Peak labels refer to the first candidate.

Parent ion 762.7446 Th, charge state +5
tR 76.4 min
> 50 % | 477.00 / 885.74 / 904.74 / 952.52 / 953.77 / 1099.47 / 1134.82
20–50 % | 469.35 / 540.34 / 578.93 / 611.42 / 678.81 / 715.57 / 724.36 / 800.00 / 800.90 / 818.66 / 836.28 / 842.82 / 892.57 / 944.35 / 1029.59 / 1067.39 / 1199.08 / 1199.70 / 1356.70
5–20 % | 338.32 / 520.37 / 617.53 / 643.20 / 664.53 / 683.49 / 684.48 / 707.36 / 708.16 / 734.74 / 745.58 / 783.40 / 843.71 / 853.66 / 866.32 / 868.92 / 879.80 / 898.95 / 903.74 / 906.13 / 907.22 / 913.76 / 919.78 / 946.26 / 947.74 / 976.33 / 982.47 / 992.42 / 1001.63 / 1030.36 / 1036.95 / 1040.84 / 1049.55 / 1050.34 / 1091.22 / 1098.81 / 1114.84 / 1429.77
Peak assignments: 338.32 (y_2); 469.35 (y_3); 477.00 (y_8^2); 540.34 (y_4); 578.93 (y_10^2); 611.42 (y_5); 684.48 (b_13^2); 707.36 (y_12^2 or y_6-17); 724.36 (y_6); 800.00 (b_22^3); 853.66 (y_22^3); 866.32 (b_9); 885.74 (b_24^3); 904.74 (b_25^3); 952.52 (y_8); 982.47 (y_25^3); 992.42 (b_18^2); 1029.59 (b_28^3); 1049.55 (b_19^2); 1067.39 (b_29^3); 1099.47 (y_9); 1114.84 (b_31^3); 1134.82 (b_21^2); 1199.08 (b_22^2); 1429.77 (b_26^2)
Sequence: AAAAGEHEEWSLDYPHFADVAEQEGFPMIAAMYR
Probability correct: 99%
Formula: C171H241N43O53S2 | Error: -1.6 ppm | Matched intensity: 55% | Source protein: Rubrerythrin (rbr, A0A0P0FUT1) | Protein positions: 90-123 | Species: Bacteroides thetaiotaomicron

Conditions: Sample from Bacteroides thetaiotaomicron. Sample details: strain: 3731. Digestion of the proteins employed trypsin. MS instrument: LTQ Orbitrap Classic | fragmentation: CID. Fragment masses are of low resolution, good to about 0.5 m/z.